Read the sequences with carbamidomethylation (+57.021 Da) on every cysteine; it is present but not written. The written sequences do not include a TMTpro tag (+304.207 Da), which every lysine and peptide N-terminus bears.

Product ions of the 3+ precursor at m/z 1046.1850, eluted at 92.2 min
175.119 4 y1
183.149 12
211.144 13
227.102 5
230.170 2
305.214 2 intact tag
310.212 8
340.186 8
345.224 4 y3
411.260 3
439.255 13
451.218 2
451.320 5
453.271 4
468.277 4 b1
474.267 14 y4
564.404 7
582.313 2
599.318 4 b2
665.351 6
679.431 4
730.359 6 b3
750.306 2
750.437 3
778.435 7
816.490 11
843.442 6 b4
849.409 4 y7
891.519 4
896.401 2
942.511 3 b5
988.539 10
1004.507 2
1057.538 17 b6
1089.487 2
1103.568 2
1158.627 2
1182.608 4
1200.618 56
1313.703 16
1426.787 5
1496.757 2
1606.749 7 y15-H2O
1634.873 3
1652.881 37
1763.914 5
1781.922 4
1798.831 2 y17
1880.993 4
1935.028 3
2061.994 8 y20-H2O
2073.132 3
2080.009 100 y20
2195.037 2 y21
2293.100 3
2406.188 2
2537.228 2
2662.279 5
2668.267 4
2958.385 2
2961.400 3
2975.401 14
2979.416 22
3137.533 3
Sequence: YMMIVDPAISSSGPAGSYRPYDEGLR
Estimated probability: 0.90
Modifications: only the fixed ones
Error: +0.1 ppm
Share of listed intensity explained: 35%
Bond coverage: 11 of 25
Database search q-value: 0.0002
Neutral mass: 3135.533 Da
Stretches of unproven order: P7-I9, S10-R19, P20-D22, G24-L25

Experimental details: Species: Rattus norvegicus. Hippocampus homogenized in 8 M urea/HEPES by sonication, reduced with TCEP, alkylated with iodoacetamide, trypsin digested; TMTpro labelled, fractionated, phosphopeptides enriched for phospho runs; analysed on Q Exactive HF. The protease used was trypsin. Measurements were performed with Q Exactive HF as the instrument.